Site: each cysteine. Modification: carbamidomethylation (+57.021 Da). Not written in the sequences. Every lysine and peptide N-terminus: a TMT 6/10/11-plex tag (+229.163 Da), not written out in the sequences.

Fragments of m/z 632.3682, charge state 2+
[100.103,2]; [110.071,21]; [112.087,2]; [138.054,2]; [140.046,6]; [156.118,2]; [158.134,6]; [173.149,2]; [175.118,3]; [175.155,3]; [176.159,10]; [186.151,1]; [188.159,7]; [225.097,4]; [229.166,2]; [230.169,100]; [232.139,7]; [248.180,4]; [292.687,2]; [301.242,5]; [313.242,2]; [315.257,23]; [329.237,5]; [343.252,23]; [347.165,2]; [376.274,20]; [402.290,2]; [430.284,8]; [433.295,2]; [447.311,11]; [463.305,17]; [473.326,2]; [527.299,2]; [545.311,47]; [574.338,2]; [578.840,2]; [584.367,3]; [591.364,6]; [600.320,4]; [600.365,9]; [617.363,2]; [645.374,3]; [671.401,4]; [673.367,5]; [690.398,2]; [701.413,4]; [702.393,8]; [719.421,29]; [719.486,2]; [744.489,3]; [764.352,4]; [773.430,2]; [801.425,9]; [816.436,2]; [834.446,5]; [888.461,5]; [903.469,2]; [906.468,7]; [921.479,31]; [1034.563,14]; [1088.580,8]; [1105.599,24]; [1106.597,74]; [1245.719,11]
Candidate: ISDQQSK
Reliability: 0.99
PTMs: only the fixed ones
Elemental formula: C48[13C]8H96N12[15N]2O18
Monoisotopic mass: 1262.7236 Da
Precursor mass error: -1.4 ppm
Share of listed intensity explained: 56%
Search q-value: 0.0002
Organism: Nematostella vectensis
Neutral mass: 1262.722 Da
Assignments: y1 (376.274) | y2 (463.305) | y3 (591.364) | y4 (719.421) | y5 (834.446) | y6 (921.479) | b1 (343.252) | b2 (430.284) | b3 (545.311) | b4 (673.367) | b5 (801.425) | b6 (888.461) | y3-NH3 (574.338) | y4-H2O (701.413) | y4-NH3 (702.393) | y5-H2O (816.436) | y6-H2O (903.469) | b3-H2O (527.299) | a1 (315.257) | a2 (402.290) | a4 (645.374) | a5 (773.430) | tag ion (230.169)

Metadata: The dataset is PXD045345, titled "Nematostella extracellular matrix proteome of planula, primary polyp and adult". Taxon: Nematostella vectensis. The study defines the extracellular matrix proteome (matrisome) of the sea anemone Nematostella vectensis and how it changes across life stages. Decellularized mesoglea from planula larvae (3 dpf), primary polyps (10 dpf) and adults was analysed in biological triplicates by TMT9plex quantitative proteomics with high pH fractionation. Recorded for this sample: material: decellularized mesoglea (extracellular matrix). The proteins had been digested by trypsin. Recorded on Q Exactive.